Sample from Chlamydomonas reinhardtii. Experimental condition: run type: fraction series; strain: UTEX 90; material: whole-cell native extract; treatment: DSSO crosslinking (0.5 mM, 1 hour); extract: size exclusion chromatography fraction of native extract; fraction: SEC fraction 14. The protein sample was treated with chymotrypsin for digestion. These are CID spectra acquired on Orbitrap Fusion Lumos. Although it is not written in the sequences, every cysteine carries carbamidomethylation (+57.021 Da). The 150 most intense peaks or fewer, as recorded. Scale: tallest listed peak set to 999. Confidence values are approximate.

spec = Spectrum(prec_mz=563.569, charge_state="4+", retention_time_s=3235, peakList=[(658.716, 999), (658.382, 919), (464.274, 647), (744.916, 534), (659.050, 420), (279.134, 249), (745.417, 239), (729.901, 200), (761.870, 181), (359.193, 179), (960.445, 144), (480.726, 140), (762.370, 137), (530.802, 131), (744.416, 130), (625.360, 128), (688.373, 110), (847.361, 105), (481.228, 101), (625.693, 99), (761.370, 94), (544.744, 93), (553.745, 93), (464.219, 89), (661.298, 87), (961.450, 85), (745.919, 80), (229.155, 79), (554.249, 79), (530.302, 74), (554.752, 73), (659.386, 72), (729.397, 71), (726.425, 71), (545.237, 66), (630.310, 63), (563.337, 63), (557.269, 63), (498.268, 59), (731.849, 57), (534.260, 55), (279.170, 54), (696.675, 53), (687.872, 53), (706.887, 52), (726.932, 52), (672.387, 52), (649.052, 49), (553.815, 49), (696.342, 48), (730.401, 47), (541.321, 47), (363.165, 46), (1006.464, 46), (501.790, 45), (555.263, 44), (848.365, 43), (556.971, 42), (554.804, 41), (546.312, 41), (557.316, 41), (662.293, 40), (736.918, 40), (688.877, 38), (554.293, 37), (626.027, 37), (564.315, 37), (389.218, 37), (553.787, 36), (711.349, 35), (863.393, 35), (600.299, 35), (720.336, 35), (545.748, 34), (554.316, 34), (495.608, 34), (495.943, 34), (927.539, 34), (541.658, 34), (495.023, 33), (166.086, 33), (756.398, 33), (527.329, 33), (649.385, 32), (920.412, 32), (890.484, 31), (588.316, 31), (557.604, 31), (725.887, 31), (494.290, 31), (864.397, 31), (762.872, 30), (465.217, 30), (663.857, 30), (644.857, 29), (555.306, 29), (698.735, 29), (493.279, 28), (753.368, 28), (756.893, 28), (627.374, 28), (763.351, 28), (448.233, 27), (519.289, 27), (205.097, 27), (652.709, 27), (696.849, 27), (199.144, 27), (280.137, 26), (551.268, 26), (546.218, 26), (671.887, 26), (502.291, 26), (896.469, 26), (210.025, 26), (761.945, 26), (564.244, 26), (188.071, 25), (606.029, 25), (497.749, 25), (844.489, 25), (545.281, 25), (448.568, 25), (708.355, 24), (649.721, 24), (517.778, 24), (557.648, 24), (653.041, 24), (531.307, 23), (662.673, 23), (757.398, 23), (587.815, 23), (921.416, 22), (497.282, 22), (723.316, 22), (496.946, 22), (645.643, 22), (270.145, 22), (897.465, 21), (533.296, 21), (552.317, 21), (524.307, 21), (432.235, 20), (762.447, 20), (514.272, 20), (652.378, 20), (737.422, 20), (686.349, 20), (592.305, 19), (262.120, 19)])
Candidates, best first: {"SAKEVDVANGARKAIIIHVPY": "70%"}
Precursor neutral mass: 2250.247 Da
Ions assigned: 270.145 = b(3)-17 | 279.134 = y(2) | 280.137 = y(2) isotope | 527.329 = y(9)^2 | 541.321 = y(15)^3 | 541.658 = y(15)^3 isotope | 625.360 = b(18)^3 | 625.693 = b(18)^3 isotope | 626.027 = b(18)^3 2nd isotope | 630.310 = b(6) | 658.382 = b(19)^3 | 658.716 = b(19)^3 isotope | 659.050 = b(19)^3 2nd isotope | 659.386 = b(19)^3 3rd isotope | 663.857 = b(13)^2 | 726.425 = y(13)^2 | 726.932 = y(13)^2 isotope | 761.945 = y(14)^2 | 762.447 = y(14)^2 isotope